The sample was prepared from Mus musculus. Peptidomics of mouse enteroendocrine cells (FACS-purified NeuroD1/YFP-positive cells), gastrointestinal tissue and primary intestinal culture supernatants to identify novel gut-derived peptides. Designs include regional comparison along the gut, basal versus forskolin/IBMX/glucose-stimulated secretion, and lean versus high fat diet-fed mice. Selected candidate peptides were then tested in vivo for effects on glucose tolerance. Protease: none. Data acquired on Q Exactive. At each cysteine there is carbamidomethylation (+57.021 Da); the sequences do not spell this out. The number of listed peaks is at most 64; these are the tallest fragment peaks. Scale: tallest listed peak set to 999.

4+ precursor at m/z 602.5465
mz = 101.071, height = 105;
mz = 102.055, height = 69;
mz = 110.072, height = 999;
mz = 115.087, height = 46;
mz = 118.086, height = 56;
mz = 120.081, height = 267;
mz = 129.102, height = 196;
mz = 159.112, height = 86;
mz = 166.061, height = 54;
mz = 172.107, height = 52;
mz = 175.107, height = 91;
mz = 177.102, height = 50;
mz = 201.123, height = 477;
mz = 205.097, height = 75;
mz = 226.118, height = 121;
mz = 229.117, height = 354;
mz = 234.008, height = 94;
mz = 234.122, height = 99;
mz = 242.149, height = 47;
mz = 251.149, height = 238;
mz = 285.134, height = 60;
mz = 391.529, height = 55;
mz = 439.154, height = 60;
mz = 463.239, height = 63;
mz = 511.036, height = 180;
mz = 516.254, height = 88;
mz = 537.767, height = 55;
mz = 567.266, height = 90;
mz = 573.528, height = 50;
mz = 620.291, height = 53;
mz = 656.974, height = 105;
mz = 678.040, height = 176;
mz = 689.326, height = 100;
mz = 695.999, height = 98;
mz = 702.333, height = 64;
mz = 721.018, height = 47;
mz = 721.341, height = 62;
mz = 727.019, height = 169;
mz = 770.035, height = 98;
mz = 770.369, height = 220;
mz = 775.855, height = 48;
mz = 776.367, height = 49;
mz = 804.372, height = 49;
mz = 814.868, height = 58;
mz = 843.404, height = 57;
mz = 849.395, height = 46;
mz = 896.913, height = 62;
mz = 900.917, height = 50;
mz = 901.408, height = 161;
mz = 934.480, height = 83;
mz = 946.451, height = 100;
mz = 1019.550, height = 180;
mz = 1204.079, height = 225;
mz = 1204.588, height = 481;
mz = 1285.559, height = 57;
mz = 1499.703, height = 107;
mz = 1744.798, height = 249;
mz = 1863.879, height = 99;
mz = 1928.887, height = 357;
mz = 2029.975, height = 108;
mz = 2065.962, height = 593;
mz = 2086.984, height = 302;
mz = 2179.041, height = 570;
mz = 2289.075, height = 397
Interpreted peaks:
* 110.07 = Imm-H
* 2065.96 = y19
* 2179.04 = y20
* 1204.59 = parent++ iso1
* 201.12 = a2
* 1928.89 = y18
* 229.12 = b2
* 120.08 = Imm-F
* 251.15 = int LH
* 1204.08 = parent++
* 770.37 = y21+++ iso1
* 727.02 = y20+++
* 1499.70 = y14
* 101.07 = Imm-Q
* 946.45 = b17++
* 689.33 = y19+++
* 770.04 = y21+++
* 696.00 = b19+++
* 175.11 = y2
* 516.25 = y5
* 205.10 = int GF
* 102.06 = Imm-E
* 843.40 = y16++
* 118.09 = y1
* 900.92 = y17++
* 177.10 = int GF-CO
* 242.15 = int VAA
Proposed peptide: VELHKDGEEEARQVAAEHGFGV
Assignment confidence: 99%
Modifications: none | Calculated mass: 2406.1564 Da | Share of listed intensity explained: 62% | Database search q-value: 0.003 | From protein: Neuroendocrine convertase 2 (Pcsk2, P21661) | Position in protein: 35-56 | Precursor neutral mass: 2406.157 Da | Residues the ladder does not order: G7-E8, E9-E17, H18-G19